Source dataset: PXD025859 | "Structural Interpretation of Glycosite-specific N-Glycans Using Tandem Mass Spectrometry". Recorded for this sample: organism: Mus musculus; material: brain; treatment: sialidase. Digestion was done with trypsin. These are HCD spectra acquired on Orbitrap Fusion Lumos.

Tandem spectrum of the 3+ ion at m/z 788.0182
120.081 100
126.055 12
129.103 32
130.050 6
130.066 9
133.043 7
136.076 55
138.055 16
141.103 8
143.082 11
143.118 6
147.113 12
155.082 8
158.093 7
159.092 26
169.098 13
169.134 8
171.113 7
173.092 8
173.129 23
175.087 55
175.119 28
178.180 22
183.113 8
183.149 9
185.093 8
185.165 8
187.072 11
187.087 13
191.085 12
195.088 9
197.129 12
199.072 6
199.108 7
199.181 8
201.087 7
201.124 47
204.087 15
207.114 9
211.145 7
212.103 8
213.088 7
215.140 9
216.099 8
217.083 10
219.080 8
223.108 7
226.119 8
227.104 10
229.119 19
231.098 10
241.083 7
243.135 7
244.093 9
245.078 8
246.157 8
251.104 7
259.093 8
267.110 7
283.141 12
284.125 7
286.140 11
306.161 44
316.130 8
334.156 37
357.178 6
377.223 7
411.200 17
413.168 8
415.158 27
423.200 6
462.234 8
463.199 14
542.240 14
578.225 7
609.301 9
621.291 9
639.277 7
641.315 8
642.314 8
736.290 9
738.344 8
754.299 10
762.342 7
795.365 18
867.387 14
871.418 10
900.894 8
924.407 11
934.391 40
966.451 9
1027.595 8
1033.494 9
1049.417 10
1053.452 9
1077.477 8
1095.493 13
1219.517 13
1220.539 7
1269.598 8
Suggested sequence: FWEVISDEHGIDPTGTYHGDS, very likely
Modifications: none
Molecular formula: C105H144N26O37
Precursor error: +6.0 ppm
Explained intensity: 31%
Precursor neutral mass: 2361.033 Da
Termini: one end was not made by the enzyme
Residues whose order the peaks leave open: F1-W2, I5-H9, G10-I11, P13-T14, G15-T16, H18-S21
Annotation: 120.081 = immonium F, 136.076 = immonium Y, 306.161 = a2, 934.391 = y9, 334.156 = b2, 415.158 = y4, 159.092 = immonium W, 463.199 = b3, 1219.517 = y12, 286.140 = internal-GID, 1049.417 = y10, 736.290 = y7, 900.894 = y17^2, 578.225 = y5, 357.178 = internal-PTGT, 423.200 = internal-HGID